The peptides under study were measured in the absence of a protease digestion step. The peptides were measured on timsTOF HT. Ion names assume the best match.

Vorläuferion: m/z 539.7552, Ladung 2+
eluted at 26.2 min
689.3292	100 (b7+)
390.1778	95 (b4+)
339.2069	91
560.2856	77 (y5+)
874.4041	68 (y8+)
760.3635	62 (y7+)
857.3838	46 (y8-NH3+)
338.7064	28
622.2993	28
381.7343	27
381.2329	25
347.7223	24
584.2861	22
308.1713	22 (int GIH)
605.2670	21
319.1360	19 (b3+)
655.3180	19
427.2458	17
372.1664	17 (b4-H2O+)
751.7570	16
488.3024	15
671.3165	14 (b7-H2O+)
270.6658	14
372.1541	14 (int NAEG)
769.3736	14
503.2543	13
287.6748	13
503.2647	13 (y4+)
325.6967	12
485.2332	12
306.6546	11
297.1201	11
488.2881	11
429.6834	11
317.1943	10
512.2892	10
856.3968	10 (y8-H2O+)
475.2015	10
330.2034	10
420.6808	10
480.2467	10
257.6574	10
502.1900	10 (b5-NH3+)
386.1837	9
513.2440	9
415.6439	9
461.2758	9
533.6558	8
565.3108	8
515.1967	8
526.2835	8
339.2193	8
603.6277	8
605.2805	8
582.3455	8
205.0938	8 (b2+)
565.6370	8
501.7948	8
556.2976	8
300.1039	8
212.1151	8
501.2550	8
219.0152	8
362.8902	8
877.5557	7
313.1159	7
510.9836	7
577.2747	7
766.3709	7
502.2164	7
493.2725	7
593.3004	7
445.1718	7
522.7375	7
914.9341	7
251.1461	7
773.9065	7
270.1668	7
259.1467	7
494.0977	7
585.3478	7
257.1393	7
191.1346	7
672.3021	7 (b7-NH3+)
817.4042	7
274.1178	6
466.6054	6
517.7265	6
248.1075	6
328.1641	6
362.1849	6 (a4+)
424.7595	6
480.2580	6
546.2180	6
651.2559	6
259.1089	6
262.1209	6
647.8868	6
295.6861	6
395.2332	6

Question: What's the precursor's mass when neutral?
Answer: It comes to 1077.496 Da, via (m/z − 1.00728) × 2.

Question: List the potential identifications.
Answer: GFNAEGIHFS 99%

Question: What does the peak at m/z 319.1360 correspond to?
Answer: m/z 319.1360 is assigned as b3+, that is, the first 3 residues (GFN), charge 1+.

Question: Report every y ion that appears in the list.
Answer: y4, y5, y7 and y8.

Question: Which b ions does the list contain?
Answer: b2, b3, b4 and b7.